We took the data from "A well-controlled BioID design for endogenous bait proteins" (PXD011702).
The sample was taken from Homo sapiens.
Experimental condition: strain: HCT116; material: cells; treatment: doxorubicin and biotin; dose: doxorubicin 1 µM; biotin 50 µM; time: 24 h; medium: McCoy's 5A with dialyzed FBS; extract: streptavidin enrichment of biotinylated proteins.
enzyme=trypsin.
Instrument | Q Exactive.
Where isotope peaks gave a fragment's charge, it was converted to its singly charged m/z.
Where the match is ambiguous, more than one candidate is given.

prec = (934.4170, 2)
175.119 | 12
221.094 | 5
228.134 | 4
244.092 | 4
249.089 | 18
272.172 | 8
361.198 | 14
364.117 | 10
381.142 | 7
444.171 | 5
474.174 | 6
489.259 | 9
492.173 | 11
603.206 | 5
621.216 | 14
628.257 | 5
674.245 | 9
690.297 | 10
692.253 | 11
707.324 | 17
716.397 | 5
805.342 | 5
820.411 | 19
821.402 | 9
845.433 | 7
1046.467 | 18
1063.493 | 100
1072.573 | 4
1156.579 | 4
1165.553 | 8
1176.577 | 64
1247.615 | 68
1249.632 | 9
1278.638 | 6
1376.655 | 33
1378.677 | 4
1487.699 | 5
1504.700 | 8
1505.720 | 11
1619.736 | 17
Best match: M(+15.99)TDQEAIQDLW(+31.99)QWR (prob. 90%)
Calculated monoisotopic mass: 1866.8207 Da
Mass error: -0.7 ppm
Bonds covered: 11 of 13
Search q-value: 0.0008
Order taken from the database: M1-T2, Q8-D9
Peak labels:
175.119 | 12 "y1"
221.094 | 5 "a2"
228.134 | 4 "none"
244.092 | 4 "int. DQ"
249.089 | 18 "b2"
272.172 | 8 "none"
361.198 | 14 "y2"
364.117 | 10 "b3"
381.142 | 7 "none"
444.171 | 5 "int. DQEA"
474.174 | 6 "none"
489.259 | 9 "y3"
492.173 | 11 "b4"
603.206 | 5 "b5-H2O"
621.216 | 14 "b5"
628.257 | 5 "b6-CH4SO"
674.245 | 9 "b6-H2O"
690.297 | 10 "y4-NH3"
692.253 | 11 "b6"
707.324 | 17 "y4"
716.397 | 5 "none"
805.342 | 5 "b7"
820.411 | 19 "y5"
821.402 | 9 "none"
845.433 | 7 "none"
1046.467 | 18 "y7-NH3"
1063.493 | 100 "y7"
1072.573 | 4 "none"
1156.579 | 4 "none"
1165.553 | 8 "none"
1176.577 | 64 "y8"
1247.615 | 68 "y9"
1249.632 | 9 "none"
1278.638 | 6 "none"
1376.655 | 33 "y10"
1378.677 | 4 "none"
1487.699 | 5 "y11-NH3"
1504.700 | 8 "y11"
1505.720 | 11 "none"
1619.736 | 17 "y12"